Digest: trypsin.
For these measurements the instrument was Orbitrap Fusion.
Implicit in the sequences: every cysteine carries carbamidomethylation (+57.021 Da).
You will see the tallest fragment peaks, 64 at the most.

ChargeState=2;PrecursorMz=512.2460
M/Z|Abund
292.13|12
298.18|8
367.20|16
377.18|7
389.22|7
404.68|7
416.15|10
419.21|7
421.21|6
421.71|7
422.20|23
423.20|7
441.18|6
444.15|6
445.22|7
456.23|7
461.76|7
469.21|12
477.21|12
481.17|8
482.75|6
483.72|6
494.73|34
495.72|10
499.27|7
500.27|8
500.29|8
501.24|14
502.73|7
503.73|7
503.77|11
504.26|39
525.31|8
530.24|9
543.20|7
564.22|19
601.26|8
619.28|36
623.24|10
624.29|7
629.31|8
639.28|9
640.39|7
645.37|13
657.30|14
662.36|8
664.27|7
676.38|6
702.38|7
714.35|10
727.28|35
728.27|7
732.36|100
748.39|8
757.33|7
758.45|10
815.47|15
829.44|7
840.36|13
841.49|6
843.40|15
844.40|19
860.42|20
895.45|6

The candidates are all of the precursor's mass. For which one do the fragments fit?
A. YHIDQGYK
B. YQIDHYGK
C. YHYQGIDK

B, sequence YQIDHYGK.

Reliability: secure
Annotated peaks:
mz,ion
292.13,b2
367.20,y3
416.15,internal DHY
421.71,y7-H2O++
422.20,y7-NH3++
503.73,prec-NH3++
504.26,y4
601.26,y5-H2O
619.28,y5
639.28,b5-H2O
657.30,b5
714.35,y6-H2O
732.36,y6
843.40,y7-NH3
860.42,y7